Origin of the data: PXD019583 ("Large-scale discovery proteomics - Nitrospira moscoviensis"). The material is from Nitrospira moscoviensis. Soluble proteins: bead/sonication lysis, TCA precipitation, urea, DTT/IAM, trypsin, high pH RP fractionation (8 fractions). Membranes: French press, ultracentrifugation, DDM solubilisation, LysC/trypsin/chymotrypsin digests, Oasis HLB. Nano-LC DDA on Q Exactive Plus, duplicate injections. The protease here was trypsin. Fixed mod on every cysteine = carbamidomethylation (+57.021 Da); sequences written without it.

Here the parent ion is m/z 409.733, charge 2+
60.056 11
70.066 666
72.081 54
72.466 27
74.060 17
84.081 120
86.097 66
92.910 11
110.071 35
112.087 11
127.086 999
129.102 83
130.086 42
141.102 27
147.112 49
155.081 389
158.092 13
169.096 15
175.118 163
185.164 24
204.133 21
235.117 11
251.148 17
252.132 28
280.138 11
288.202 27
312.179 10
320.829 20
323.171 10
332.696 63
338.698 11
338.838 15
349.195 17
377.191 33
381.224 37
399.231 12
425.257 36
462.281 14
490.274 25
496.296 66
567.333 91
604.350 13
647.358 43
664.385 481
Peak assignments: y1 +R at 175.118, y2 +L at 288.202, y3 +H at 425.257, y4 +A at 496.296, y5 +A at 567.333, y6 +P at 664.385, y6^2 at 332.696, y7^2 +P at 381.224, b2 +GP at 155.081, b3 +P at 252.132, b4 +A at 323.171, y1-NH3 at 158.092, y6-NH3 at 647.358, a2 at 127.086, internal PA-CO at 141.102, internal PA at 169.096, internal HL at 251.148, internal AAH at 280.138, internal PAAH at 377.191, internal PAAHL at 490.274, P immonium at 70.066, L/I immonium at 86.097, H immonium at 110.071, R-NH3 immonium at 112.087
Possible peptides:
  GPPAAHLR [99%]
Modified residues: none; Formula: C36H59N13O9; Calculated monoisotopic mass: 817.4559 Da; Matched intensity: 85%; Bond coverage: 7 of 7; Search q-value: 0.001; Observed mass: 817.451 Da; Termini: one end was not made by the enzyme; Order not fixed by the main ion series: none